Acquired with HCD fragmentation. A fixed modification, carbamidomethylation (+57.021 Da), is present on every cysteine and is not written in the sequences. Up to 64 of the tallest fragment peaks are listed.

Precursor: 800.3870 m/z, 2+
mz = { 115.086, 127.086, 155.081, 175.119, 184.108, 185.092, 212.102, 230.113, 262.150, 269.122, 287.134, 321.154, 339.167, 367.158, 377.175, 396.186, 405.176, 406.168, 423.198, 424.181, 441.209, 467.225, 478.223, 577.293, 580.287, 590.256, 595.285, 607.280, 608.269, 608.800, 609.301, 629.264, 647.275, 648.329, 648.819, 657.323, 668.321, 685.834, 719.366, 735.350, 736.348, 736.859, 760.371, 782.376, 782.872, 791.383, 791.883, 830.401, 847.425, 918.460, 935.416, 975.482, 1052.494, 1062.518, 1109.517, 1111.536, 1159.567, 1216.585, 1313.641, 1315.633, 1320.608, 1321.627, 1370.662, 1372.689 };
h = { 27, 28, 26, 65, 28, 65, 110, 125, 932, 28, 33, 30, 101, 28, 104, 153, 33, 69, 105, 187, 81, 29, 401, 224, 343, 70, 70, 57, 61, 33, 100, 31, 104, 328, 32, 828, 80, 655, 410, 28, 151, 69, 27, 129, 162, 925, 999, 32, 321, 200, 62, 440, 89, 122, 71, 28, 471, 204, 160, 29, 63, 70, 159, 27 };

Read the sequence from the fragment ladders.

The precursor at m/z 800.3870, charge 2+, has a neutral mass of 1598.759 Da.

y series, reading in from the C-terminus, initial value water plus a proton (19.018):
y1 175.119: +156.101 = R
y2 262.150: +87.031 = S
y3 377.175: +115.025 = D
y4 478.223: +101.048 = T
y5 577.293: +99.070 = V
y6 648.329: +71.036 = A
y7 719.366: +71.037 = A
y8 847.425: +128.059 = Q
y9 918.460: +71.035 = A
y10 975.482: +57.022 = G
y11 1062.518: +87.036 = S
y12 1159.567: +97.049 = P
y13 1216.585: +57.018 = G
y14 1313.641: +97.056 = P
y15 1370.662: +57.021 = G
Difference between MH+ and the last y ion: 229.10 = a gap consistent with Q + T

b series | from N-terminus | start H+ (1.007):
b2 230.113: +229.106 = a gap consistent with Q + T
b3 287.134: +57.021 = G
b5 441.209: +154.075 = a gap consistent with G + P

These steps get as far as <229.106>GPGPSGAQAAVTDSR, leaving the gaps open.

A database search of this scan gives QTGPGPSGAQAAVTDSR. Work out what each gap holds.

QT accounts for the 229.106 gap (calc. 229.106).
Its calculated mass is 1598.765 Da, and the precursor gives 1598.759.

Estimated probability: 99%
Interpreted peaks:
  127.086 int. GP-CO
  155.081 int. GP
  175.119 y1
  185.092 int. PS
  212.102 b2-H2O
  230.113 b2
  262.150 y2
  269.122 b3-H2O
  287.134 b3
  339.167 int. PGPS
  367.158 b4-NH3
  377.175 y3
  396.186 int. PGPSG
  423.198 b5-H2O
  424.181 b5-NH3
  441.209 b5
  467.225 int. PGPSGA
  478.223 y4
  577.293 y5
  580.287 y12++
  607.280 b7-H2O
  608.269 b7-NH3
  608.800 y13++
  648.329 y6
  657.323 y14++
  685.834 y15++
  719.366 y7
  791.383 prec-H2O++
  791.883 prec-H2O++ 13C
  830.401 y8-NH3
  847.425 y8
  918.460 y9
  935.416 b11-NH3
  975.482 y10
  1062.518 y11
  1159.567 y12
  1216.585 y13
  1313.641 y14
  1320.608 b15-H2O
  1370.662 y15